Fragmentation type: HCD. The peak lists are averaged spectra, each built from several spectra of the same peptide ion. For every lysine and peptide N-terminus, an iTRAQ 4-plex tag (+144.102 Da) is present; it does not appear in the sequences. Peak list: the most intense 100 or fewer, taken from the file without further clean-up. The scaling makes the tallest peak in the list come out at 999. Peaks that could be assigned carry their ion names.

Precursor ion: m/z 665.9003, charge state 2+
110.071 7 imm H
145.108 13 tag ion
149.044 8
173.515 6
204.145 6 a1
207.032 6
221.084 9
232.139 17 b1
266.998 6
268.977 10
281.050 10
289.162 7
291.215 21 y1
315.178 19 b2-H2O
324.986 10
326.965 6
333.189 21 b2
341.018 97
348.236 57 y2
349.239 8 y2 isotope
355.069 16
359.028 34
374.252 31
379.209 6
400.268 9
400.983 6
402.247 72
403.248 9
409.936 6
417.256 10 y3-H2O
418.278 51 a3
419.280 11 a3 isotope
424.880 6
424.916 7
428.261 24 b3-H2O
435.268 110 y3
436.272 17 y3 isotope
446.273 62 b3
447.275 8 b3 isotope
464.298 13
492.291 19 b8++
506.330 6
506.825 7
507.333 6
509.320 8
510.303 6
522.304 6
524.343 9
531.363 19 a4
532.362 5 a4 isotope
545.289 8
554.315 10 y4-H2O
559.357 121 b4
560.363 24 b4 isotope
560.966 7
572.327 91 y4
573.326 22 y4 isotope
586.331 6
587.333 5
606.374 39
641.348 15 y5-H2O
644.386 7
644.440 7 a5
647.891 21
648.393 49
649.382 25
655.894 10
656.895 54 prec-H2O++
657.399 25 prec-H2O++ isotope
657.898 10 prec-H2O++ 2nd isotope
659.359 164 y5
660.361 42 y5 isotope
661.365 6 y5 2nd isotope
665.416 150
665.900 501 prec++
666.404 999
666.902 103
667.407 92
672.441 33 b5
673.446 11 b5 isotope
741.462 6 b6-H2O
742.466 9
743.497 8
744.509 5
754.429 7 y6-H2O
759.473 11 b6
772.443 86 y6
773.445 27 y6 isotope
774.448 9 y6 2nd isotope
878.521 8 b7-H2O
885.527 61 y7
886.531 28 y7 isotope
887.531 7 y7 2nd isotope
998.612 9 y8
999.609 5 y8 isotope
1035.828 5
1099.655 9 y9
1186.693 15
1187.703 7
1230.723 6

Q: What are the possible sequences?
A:
1. STIILSHSGK, almost certain

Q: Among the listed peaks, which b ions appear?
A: b1, b2, b3, b4, b5, b6 and b8.